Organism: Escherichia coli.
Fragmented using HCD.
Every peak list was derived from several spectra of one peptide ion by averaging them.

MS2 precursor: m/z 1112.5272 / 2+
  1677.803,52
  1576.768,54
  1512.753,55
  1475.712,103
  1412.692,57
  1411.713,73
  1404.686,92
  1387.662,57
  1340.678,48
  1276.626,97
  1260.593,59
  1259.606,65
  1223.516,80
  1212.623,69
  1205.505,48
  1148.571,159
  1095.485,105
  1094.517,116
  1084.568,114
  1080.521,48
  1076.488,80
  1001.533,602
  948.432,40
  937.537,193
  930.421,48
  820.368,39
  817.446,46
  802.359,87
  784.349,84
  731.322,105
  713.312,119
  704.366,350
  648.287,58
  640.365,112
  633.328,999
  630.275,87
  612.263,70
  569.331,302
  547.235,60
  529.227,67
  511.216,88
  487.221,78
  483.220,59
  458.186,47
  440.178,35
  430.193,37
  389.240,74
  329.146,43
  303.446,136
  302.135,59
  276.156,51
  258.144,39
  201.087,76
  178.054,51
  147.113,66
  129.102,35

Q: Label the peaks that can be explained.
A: y1-H2O (129.102), y1 (147.113), b2 (201.087), y2-H2O (258.144), y2 (276.156), b3 (302.135), y3 (389.240), b5-H2O (458.186), int PM[+15.9949]LE (487.221), b6-H2O (529.227), b6 (547.235), y5-CH4SO (569.331), b7-H2O (630.275), y5 (633.328), y6-CH4SO (640.365), b7 (648.287), y6 (704.366), b8-H2O (731.322), b9-H2O (802.359), y7 (817.446), b9 (820.368), b10-H2O (930.421), y9-CH4SO (937.537), b10 (948.432), y9 (1001.533), b11 (1076.488), prec-CH4SO²⁺ (1080.521), y10-CH4SO (1084.568), y10 (1148.571), b12-H2O (1205.505), y11-CH4SO (1212.623), b12 (1223.516), y11-NH3 (1259.606), y11-NH3 13C (1260.593), y11 (1276.626), y12-CH4SO (1340.678), y12-NH3 (1387.662), y12 (1404.686), y13-CH4SO (1411.713), y13 (1475.712), y14-CH4SO (1512.753), y14 (1576.768)

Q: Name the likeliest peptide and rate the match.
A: {"AETSSATTAQQM[+15.9949]PSLAPM[+15.9949]LEK": "99%"}

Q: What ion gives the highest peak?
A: The ion y5 gives the peak at m/z 633.328; it corresponds to the last 5 residues (PMLEK), charge 1+.

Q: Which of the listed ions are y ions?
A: y1, y2, y3, y5, y6, y7, y9, y10, y11, y12, y13 and y14.

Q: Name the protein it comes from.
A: Periplasmic serine endoprotease DegP (degP, P0C0V0), residues 27 to 47.